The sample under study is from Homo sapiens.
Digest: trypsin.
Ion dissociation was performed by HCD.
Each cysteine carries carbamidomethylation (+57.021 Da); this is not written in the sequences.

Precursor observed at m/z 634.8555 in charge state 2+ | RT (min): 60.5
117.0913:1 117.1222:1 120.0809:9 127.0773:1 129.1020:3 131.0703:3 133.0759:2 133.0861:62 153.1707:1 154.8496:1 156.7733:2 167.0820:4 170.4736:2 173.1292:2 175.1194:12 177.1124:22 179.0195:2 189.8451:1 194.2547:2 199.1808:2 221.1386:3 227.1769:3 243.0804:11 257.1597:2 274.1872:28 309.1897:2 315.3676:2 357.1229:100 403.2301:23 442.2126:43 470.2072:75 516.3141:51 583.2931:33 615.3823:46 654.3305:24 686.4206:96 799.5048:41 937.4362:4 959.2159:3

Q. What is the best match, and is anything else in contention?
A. [-17.0265]-QMNLLAVLEVR
Assignment confidence: 0.99
Close rivals: none

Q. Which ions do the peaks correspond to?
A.
* 175.1194 = y1
* 199.1808 = internal LL-CO
* 227.1769 = internal LL
* 243.0804 = b2
* 257.1597 = y2-NH3
* 274.1872 = y2
* 357.1229 = b3
* 403.2301 = y3
* 442.2126 = a4
* 470.2072 = b4
* 516.3141 = y4
* 583.2931 = b5
* 615.3823 = y5
* 654.3305 = b6
* 686.4206 = y6
* 799.5048 = y7

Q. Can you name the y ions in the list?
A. y1, y2, y3, y4, y5, y6 and y7.

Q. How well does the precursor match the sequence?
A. The m/z should be 634.8552 in theory, so the error is +0.5 ppm.

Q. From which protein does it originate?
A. Carbohydrate sulfotransferase 15 (CHST15, Q7LFX5), residues 51 to 61.